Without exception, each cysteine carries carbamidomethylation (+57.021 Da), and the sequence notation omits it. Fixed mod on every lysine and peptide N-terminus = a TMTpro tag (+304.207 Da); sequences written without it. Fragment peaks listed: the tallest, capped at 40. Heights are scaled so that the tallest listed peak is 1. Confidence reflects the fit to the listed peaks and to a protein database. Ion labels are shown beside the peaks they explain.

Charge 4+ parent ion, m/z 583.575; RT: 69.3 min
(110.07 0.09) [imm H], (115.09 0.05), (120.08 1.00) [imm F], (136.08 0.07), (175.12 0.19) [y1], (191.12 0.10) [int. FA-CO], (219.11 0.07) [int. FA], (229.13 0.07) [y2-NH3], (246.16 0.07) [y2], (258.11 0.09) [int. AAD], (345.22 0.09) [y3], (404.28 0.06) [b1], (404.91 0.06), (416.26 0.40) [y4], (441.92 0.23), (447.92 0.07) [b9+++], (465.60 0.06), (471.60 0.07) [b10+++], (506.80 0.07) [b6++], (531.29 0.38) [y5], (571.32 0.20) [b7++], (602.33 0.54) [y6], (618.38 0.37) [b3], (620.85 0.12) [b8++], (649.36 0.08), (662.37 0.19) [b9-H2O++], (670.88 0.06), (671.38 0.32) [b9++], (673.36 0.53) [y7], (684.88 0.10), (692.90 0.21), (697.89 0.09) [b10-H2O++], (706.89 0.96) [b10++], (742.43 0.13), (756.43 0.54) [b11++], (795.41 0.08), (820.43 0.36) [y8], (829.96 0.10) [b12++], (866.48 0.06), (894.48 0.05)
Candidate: VVDTRHEVTAVFAADAVAR
Chance of being right: 0.99
Also possible: none in contention
Modified residues: only the fixed ones
Calculated mass: 2330.2667 Da
Matched intensity: 85%
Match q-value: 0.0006
Species: Mus musculus
Order not shown by the fragments: V2-D3, T4-H6

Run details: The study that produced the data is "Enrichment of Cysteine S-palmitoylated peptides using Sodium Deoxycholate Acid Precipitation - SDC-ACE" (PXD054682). Organisms in this study: Acyrthosiphon pisum and Mus musculus. Experimental condition: material: tissue membrane protein fraction (pooled TMT mix of six tissues); tmt channels: kidney, heart, brain, liver, brown adipose tissue, white adipose tissue (2 replicates each), tissue mixture; extract: SDC-ACE enriched de-palmitoylated peptides; method: TMTpro labelling, high pH RP fractionation, Orbitrap Exploris 480, HCD; fraction: high pH fraction 04. enzyme=trypsin. Peptide fragmentation: HCD.